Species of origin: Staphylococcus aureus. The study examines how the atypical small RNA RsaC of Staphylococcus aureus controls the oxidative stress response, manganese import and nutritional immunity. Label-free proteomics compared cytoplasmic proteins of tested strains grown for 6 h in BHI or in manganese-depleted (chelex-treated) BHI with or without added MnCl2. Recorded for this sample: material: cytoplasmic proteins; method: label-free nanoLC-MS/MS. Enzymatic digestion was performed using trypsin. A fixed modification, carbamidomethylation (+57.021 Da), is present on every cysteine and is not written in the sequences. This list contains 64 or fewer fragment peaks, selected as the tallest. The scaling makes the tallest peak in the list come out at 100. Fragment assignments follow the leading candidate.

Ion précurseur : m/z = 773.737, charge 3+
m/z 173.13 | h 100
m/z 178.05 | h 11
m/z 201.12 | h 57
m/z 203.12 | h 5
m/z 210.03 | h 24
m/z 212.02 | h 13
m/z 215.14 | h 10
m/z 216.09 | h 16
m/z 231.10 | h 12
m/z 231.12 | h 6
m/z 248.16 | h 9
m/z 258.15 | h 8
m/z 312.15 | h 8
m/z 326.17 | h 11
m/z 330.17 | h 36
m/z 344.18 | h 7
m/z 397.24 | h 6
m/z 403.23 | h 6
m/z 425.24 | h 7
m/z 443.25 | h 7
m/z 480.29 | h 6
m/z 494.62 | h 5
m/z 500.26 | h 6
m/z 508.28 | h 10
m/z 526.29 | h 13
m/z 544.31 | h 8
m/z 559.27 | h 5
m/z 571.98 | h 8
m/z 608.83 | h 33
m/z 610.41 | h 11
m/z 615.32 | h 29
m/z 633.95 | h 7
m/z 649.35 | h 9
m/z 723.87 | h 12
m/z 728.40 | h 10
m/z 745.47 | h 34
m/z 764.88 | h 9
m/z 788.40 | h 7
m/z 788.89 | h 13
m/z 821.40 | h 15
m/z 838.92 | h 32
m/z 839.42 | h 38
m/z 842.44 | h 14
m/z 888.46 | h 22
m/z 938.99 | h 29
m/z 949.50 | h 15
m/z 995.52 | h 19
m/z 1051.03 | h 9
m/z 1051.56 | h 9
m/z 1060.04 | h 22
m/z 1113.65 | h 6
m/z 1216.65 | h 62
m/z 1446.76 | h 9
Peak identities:
248.16,y2 +TK
649.35,y7
821.40,y9 +GD
949.50,y10 +K
1216.65,y13 +PGI
608.83,y13(2+)
1446.76,y15 +TE
723.87,y15(2+)
788.40,y16(2+) +E
838.92,y17(2+) +T
888.46,y18(2+) +V
938.99,y19(2+) +T
995.52,y20(2+) +L
1060.04,y21(2+) +E
201.12,b2 +TV
330.17,b3 +E
443.25,b4 +L
544.31,b5 +T
1051.03,y21-H2O(2+)
312.15,b3-H2O
425.24,b4-H2O
526.29,b5-H2O
173.13,a2
215.14,internal LT
231.10,internal TE
326.17,internal ELT-H2O
344.18,internal ELT
839.42,y17(2+) iso1
Peptide call: TVELTVTETEPGIKGDTATGATK (confident, 99%)
Modified residues: none; Chemical formula: C98H167N25O39; Theoretical neutral mass: 2318.1853 Da; Matched intensity: 69%
Looks chimeric with: TGTGTYGAETYSQYNLPDNAAK (3+), giving y4 403.23, y6 615.32, y7 728.40, y8 842.44